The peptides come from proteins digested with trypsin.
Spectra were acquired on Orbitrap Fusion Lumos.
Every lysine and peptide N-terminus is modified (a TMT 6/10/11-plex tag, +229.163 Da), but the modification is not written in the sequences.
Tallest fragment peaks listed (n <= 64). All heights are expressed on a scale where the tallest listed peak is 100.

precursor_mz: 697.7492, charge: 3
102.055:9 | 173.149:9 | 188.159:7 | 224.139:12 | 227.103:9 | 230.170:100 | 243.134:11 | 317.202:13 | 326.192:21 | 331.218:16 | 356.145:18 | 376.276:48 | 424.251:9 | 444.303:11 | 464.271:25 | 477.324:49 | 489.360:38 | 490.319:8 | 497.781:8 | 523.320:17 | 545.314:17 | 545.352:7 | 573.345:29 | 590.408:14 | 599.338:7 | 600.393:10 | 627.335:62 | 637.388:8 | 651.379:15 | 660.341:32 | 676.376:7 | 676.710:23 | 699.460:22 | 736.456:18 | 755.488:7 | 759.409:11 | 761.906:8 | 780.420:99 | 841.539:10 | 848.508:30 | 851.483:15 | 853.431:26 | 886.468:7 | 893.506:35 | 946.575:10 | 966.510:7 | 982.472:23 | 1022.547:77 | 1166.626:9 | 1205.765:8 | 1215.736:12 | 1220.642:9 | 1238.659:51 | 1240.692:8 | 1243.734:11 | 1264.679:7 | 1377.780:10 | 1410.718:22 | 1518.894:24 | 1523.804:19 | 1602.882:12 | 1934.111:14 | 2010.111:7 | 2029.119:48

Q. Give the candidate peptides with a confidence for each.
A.
- TLEPSEKPFDLK (prob. 0.99)

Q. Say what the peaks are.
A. 376.276 = y1, 489.360 = y2, 848.508 = y5, 1205.765 = y6, 1518.894 = y9, 331.218 = b1, 444.303 = b2, 573.345 = b3, 886.468 = b6, 1243.734 = b7, 1602.882 = b10, 545.352 = a3, 1215.736 = a7, 102.055 = imm E, 230.170 = intact tag

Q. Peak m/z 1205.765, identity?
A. Ion: y6. m/z: 1205.765. Corresponds to the last 6 residues (KPFDLK), charge 1+.

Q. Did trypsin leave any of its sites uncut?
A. Missed cleavages: none.

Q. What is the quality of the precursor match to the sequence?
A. The calculated m/z comes out at 697.7483, for an error of +1.2 ppm.